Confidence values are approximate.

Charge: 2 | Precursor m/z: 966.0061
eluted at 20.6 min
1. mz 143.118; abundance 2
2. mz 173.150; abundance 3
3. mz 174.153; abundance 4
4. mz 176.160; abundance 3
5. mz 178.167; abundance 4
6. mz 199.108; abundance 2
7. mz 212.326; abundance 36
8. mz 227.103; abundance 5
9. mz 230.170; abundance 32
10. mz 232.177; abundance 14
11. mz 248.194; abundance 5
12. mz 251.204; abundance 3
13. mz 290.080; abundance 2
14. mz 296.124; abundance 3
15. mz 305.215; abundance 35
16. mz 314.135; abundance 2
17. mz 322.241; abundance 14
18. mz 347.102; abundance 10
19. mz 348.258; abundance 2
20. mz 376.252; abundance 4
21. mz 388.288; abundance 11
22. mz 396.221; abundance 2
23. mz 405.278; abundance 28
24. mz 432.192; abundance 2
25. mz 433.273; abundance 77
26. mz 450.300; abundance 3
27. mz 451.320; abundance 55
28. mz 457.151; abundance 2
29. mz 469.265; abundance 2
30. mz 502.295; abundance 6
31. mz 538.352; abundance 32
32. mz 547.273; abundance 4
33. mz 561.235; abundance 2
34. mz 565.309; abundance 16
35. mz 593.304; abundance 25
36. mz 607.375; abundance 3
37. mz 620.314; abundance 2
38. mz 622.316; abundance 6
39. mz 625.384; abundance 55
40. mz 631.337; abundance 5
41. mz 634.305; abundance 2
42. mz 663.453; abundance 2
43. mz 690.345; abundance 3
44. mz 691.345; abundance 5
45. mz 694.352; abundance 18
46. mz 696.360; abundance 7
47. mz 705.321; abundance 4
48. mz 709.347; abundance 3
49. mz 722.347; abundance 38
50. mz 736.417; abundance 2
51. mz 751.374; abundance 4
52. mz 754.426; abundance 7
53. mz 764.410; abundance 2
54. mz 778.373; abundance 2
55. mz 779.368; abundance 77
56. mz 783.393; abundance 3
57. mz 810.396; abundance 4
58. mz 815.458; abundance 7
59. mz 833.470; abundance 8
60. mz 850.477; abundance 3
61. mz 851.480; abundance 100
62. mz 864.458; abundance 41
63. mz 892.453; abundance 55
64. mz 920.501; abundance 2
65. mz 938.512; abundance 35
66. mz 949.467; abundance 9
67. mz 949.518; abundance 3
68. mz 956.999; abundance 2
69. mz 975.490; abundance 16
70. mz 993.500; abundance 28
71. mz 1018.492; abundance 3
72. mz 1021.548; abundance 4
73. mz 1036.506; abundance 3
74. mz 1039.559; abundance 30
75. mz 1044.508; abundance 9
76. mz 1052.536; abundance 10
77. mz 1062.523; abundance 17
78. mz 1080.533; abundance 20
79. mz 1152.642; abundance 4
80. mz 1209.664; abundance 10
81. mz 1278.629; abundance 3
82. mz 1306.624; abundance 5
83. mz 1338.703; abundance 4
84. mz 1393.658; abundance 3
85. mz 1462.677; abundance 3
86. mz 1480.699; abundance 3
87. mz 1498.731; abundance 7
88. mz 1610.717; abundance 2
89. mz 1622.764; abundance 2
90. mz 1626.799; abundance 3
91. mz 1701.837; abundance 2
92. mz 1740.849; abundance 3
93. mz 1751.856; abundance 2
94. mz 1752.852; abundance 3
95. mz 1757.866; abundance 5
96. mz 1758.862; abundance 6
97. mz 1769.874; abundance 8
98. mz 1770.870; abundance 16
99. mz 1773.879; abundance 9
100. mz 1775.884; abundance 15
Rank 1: [+304.2071]-QC[+57.0215]EGITSPESSK[+304.2071]
Assignment confidence: 99%
Mods: a TMTpro tag on the N-terminus, carbamidomethylation on C2 and a TMTpro tag on K12
Chemical formula: C68[13C]14H137N17[15N]4O29S
Calculated mass: 1929.9963 Da
Mass error: +0.7 ppm
Intensity explained: 74%
Bonds covered: 11 of 11
From protein: Protein phosphatase methylesterase 1 (Ppme1, Q4FZT2)
Position in protein: 237-248
Taxon: Rattus norvegicus
Residues whose order the peaks leave open: none
Fragment assignments: PE-CO internal = 199.108, PE internal = 227.103, C[+57.0215]E internal = 290.080, SPE-H2O internal = 296.124, tag ion = 305.215, SPE internal = 314.135, C[+57.0215]EG internal = 347.102, a1 = 405.278, b1 = 433.273, y1 = 451.320, y2 = 538.352, a2 = 565.309, b2 = 593.304, y3-H2O = 607.375, y3 = 625.384, a3 = 694.352, b3-NH3 = 705.321, b3 = 722.347, y4-H2O = 736.417, a4 = 751.374, y4 = 754.426, b4 = 779.368, y5-H2O = 833.470, y5 = 851.480, a5 = 864.458, b5 = 892.453, y6-H2O = 920.501, y6 = 938.512, parent-H2O++ = 956.999, b6-H2O = 975.490, b6 = 993.500, y7-H2O = 1021.548, y7 = 1039.559, a7 = 1052.536, b7-H2O = 1062.523, b7 = 1080.533, y8 = 1152.642, y9 = 1209.664, a9 = 1278.629, b9 = 1306.624, y10 = 1338.703, b10 = 1393.658, b11-H2O = 1462.677, b11 = 1480.699, y11 = 1498.731

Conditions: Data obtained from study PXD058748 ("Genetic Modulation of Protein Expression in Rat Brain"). Organism of origin: Rattus norvegicus. The sample: material: whole brain. Proteolytic enzyme: trypsin. MS2 spectra: HCD, acquired on Orbitrap Fusion.